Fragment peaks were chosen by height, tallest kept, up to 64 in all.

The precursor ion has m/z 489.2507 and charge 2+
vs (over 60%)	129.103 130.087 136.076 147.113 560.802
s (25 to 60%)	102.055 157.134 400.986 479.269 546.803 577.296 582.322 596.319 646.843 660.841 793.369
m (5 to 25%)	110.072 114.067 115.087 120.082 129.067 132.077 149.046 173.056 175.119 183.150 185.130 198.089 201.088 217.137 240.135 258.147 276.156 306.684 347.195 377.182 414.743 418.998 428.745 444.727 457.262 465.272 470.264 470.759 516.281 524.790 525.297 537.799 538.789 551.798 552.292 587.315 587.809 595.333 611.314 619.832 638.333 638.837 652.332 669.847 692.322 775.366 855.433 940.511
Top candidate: ALTDSISDR (near certain)
Precursor error: +4.4 ppm; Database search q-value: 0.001; Neutral mass: 976.487 Da; Order taken from the database: A1-L2, S5-I6, S7-D8
What each peak is: 157.134 a2 | 175.119 y1 | 185.130 b2 | 377.182 y3 | 444.727 y8-H2O²⁺ | 577.296 y5 | 692.322 y6 | 775.366 y7-H2O | 793.369 y7

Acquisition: Organism of origin: Saccharomyces cerevisiae. The sample: material: mitochondria; genotype: fmp40 deletion; method: Orbitrap Exploris 480, DDA positive mode. Cleavage enzyme: trypsin. Fragmentation used: HCD.